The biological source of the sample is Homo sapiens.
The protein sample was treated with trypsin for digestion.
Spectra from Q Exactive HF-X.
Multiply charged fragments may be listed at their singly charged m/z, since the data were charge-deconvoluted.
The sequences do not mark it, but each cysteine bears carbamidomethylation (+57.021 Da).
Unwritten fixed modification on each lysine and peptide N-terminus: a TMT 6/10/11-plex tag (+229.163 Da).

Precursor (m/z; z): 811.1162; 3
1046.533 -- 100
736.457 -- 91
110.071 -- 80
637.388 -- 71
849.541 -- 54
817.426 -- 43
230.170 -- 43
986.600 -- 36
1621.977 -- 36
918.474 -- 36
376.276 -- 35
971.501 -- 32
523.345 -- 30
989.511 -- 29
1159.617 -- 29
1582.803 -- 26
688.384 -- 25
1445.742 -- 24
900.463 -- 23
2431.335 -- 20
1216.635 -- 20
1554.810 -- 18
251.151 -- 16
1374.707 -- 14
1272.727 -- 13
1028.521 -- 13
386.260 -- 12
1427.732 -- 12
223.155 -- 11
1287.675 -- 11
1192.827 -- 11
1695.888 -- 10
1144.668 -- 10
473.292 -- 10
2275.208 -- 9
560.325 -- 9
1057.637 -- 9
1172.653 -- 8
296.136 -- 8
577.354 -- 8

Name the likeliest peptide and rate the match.
GVSSQETAGIGASAHLVNFK (confidence 0.99)

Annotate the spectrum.
110.07: immonium H, 223.16: internal HL-CO, 230.17: tag ion, 251.15: internal HL, 296.14: internal SAH, 376.28: y1, 386.26: b2, 473.29: b3, 523.35: y2, 560.33: b4, 637.39: y3, 688.38: b5, 736.46: y4, 817.43: b6, 849.54: y5, 900.46: b7-H2O, 918.47: b7, 971.50: b8-H2O, 986.60: y6, 989.51: b8, 1046.53: b9, 1057.64: y7, 1144.67: y8, 1159.62: b10, 1216.64: b11, 1272.73: y10, 1287.68: b12, 1374.71: b13, 1427.73: b14-H2O, 1445.74: b14, 1554.81: a15, 1582.80: b15, 1695.89: b16, 2431.34: parent

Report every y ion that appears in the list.
y1, y2, y3, y4, y5, y6, y7, y8 and y10.

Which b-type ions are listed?
b2, b3, b4, b5, b6, b7, b8, b9, b10, b11, b12, b13, b14, b15 and b16.